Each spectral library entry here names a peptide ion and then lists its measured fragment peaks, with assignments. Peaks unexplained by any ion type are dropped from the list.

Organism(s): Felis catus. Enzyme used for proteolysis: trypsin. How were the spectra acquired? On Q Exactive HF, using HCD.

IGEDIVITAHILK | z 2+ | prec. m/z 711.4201
110.071	85	immonium H
129.103	100	y1-H2O
130.086	27	y1-NH3
143.118	12	a2
147.112	29	y1
171.113	69	b2
300.157	14	b3
302.097	84	int. GED
310.149	18	int. TAH
387.185	23	a4
415.182	85	b4
423.232	23	int. ITAH
510.333	18	y4
682.422	55	y6
795.502	71	y7
894.570	54	y8
1007.658	16	y9
Probability correct: 0.99

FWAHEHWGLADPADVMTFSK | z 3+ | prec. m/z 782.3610
110.071	39	immonium H
120.081	100	immonium F
129.102	16	y1-H2O
147.112	11	y1
159.091	71	immonium W
234.144	14	y2
284.123	56	int. ADP
306.159	20	a2
334.153	12	b2
381.214	11	y3
383.190	12	int. PADV
475.202	12	int. AHEH
482.256	23	y4
526.227	20	b8++
712.366	14	y6
827.399	12	y7
898.424	13	y8
995.475	21	y9
Probability correct: 0.99